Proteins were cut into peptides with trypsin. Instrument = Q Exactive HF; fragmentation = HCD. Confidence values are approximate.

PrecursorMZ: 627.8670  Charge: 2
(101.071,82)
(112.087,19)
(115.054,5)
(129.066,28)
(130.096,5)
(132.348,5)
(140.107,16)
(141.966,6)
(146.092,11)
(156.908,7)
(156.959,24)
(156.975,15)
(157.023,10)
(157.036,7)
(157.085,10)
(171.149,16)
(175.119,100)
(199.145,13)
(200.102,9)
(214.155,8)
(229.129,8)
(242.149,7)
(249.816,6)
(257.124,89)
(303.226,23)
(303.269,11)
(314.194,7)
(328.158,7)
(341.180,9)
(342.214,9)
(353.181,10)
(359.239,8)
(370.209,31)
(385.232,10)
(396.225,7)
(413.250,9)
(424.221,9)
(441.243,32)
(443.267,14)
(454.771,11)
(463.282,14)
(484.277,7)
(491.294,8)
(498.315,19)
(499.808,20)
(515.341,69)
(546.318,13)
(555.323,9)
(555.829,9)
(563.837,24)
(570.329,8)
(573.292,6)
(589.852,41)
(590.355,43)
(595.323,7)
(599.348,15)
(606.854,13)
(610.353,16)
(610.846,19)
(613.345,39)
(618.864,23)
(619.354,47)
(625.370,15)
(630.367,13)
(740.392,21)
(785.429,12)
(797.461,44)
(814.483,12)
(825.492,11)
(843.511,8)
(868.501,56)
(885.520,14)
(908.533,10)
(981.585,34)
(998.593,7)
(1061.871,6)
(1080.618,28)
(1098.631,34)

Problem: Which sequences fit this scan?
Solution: GAQLAK[+56.0262]DIARR - 0.90

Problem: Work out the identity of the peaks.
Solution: 101.071 a2; 112.087 Imm-R-NH3; 129.066 b2; 175.119 y1; 200.102 internal AQ; 214.155 internal QL-CO; 229.129 a3; 242.149 internal QL; 257.124 b3; 314.194 y2-NH3; 342.214 a4; 353.181 b4-NH3; 370.209 b4; 385.232 y3-NH3; 413.250 a5; 424.221 b5-NH3; 441.243 b5; 443.267 y7²⁺; 484.277 internal LAK[+56.0262]D; 491.294 y8-NH3²⁺; 498.315 y4-NH3; 499.808 y8²⁺; 515.341 y4; 555.323 y9-NH3²⁺; 555.829 y9-NH3²⁺ 13C; 563.837 y9²⁺; 590.355 y10-H2O²⁺; 599.348 y10²⁺; 613.345 y5-NH3; 618.864 parent-H2O²⁺; 619.354 parent-NH3²⁺; 625.370 b6; 630.367 y5; 740.392 b7; 797.461 y6-NH3; 814.483 y6; 868.501 y7-NH3; 885.520 y7; 981.585 y8-NH3; 1080.618 b10

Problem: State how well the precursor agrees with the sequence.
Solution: With a calculated m/z of 627.8675, the error comes to -0.8 ppm.

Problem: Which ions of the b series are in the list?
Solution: b2, b3, b4, b5, b6, b7 and b10.

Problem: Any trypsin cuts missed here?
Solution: The missed-cleavage count is 1, with no cut after R10.